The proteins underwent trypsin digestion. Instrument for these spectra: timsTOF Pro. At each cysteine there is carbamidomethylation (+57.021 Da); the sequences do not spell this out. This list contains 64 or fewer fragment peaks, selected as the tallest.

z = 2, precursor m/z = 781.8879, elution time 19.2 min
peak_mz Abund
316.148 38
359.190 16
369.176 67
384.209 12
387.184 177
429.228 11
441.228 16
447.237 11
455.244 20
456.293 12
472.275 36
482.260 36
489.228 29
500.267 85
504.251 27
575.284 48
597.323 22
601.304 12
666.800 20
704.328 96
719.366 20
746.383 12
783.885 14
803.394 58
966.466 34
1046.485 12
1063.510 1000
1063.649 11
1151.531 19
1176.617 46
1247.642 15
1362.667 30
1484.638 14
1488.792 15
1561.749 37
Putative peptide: SIDALPYVEAGSNAR, very high
Calculated monoisotopic mass: 1561.7736 Da
Share of listed intensity explained: 88%
Bond coverage: 10 of 14
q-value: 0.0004
Observed mass: 1561.761 Da
Residues the ladder does not order: S1-I2, S12-R15
Fragment ions:
| m/z | ion |
|---|---|
| 316.148 | b(3) |
| 359.190 | a(4) |
| 369.176 | b(4)-H2O |
| 387.184 | b(4) |
| 429.228 | y(4)-H2O |
| 447.237 | y(4) |
| 472.275 | a(5) |
| 482.260 | b(5)-H2O |
| 500.267 | b(5) |
| 504.251 | y(5) |
| 575.284 | y(6) |
| 597.323 | b(6) |
| 704.328 | y(7) |
| 803.394 | y(8) |
| 966.466 | y(9) |
| 1046.485 | y(10)-NH3 |
| 1063.510 | y(10) |
| 1176.617 | y(11) |
| 1247.642 | y(12) |
| 1362.667 | y(13) |